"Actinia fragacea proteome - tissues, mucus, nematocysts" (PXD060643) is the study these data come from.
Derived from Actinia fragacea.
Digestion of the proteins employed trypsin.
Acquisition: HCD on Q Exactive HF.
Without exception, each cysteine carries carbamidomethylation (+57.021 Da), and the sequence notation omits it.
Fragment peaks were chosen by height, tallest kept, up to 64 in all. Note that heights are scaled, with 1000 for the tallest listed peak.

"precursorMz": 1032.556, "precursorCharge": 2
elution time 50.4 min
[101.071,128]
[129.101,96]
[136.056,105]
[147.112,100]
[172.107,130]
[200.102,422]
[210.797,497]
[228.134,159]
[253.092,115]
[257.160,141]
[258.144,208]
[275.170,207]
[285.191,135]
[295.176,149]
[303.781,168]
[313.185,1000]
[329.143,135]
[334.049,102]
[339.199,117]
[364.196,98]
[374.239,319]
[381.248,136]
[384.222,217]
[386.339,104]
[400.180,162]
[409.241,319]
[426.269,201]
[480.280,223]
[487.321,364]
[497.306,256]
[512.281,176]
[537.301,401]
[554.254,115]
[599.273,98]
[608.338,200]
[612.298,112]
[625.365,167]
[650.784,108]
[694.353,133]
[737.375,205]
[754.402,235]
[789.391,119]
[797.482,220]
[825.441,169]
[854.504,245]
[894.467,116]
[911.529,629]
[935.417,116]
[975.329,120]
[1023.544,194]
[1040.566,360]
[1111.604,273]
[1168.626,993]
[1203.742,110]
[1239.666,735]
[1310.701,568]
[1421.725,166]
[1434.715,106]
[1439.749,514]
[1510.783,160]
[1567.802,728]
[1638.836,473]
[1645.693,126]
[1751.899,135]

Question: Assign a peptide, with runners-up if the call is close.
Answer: QALLAGAEAAGAEGGPNVIVQK
Match probability: 99%

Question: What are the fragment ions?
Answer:
  101.07 a1+
  129.10 y1-H2O+
  147.11 y1+
  172.11 a2+
  200.10 b2+
  228.13 internal-VQ
  257.16 y2-H2O+
  258.14 y2-NH3+
  275.17 y2+
  285.19 a3+
  295.18 b3-H2O+
  313.19 b3+
  329.14 internal-AGAE
  374.24 y3+
  409.24 b4-NH3+
  426.27 b4+
  480.28 b5-NH3+
  487.32 y4+
  497.31 b5+
  537.30 b6-NH3+
  608.34 b7-NH3+
  625.37 b7+
  737.38 b8-NH3+
  754.40 b8+
  797.48 y7+
  825.44 b9+
  854.50 y8+
  911.53 y9+
  1023.54 p-H2O++
  1040.57 y10+
  1111.60 y11+
  1168.63 y12+
  1239.67 y13+
  1310.70 y14+
  1421.73 y15-H2O+
  1439.75 y15+
  1510.78 y16+
  1567.80 y17+
  1638.84 y18+

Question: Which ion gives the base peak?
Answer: The signal at m/z 313.185 corresponds to b3+, namely the first 3 residues (QAL), charge 1+.

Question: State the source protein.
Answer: Rho GDP-dissociation inhibitor 3 (LOC116295375, A0A6P8HUR1, Actinia tenebrosa), residues 49 to 70.